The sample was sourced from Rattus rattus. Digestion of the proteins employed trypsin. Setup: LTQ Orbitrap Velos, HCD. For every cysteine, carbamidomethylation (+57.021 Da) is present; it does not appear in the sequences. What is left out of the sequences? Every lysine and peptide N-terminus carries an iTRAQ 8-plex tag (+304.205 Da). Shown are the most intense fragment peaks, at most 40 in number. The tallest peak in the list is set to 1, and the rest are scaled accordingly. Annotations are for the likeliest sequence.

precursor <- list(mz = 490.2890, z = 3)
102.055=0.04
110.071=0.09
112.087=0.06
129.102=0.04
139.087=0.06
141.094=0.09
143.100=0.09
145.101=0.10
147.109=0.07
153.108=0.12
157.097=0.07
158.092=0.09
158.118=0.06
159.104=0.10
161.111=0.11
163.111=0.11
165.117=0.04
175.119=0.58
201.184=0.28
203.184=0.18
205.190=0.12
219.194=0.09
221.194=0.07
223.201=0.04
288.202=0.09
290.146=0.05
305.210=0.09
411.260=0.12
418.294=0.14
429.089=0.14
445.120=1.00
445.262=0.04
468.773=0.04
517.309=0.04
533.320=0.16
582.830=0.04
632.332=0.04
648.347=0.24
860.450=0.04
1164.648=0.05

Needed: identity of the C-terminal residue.
It is arginine (R).

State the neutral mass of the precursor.
The neutral mass is 1467.845 Da, from (m/z − 1.00728) × 3.

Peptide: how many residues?
7 residues.

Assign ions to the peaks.
imm. R-NH3 = 112.09, y1-NH3 = 158.09, y1 = 175.12, y2 = 290.15, whole tag = 305.21, y4²⁺ = 411.26, b1 = 418.29, y5²⁺ = 468.77, b2 = 533.32, b3 = 648.35

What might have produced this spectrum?
LDDVKDR
Assignment confidence: 99%
Could also be: none